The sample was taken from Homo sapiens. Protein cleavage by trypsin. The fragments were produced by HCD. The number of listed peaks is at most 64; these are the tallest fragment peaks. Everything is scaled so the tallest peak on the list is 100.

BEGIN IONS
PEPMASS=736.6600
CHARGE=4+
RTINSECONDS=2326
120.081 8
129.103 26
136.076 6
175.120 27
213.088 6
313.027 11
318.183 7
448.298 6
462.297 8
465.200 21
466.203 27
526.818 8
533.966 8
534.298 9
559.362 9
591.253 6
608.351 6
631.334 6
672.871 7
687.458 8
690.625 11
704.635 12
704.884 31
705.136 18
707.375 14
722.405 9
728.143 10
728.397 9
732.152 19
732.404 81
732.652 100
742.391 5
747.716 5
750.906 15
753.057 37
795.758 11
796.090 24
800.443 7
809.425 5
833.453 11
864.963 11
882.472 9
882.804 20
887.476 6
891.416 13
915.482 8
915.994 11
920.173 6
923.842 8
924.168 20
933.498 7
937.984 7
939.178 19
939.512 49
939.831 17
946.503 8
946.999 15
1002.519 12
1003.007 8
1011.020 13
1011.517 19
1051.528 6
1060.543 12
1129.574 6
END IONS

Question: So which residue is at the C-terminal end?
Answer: Arginine, R.

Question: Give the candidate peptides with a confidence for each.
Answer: KGLFLKHVEYEVSSQRFKSSVYRR - almost certain, 99%

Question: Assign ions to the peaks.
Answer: 732.652 precursor-NH3++++ isotope, 732.404 precursor-NH3++++, 939.512 y23+++ isotope, 753.057 y18+++, 704.884 y23++++ isotope, 175.120 y1, 796.090 y19+++ isotope, 882.804 y21+++ isotope, 732.152 precursor-H2O++++, 939.178 y23+++, 1011.517 y16++ isotope, 705.136 y23++++ 2nd isotope, 946.999 y15++ isotope, 750.906 y12++, 1011.020 y16++, 1060.543 y17++, 704.635 y23++++, 795.758 y19+++, 833.453 y20+++, 864.963 y14++, 722.405 b12++, 559.362 b5, 882.472 y21+++, 534.298 y13+++ isotope, 946.503 y15++, 120.081 imm F, 923.842 b23+++, 462.297 b8++, 526.818 b9++, 533.966 y13+++, 687.458 b6, 318.183 internal-GLF, 672.871 b11++, 800.443 y13++, 937.984 y15-NH3++, 608.351 b10++, 631.334 y15+++, 136.076 imm Y, 920.173 y22+++, 742.391 y12-NH3++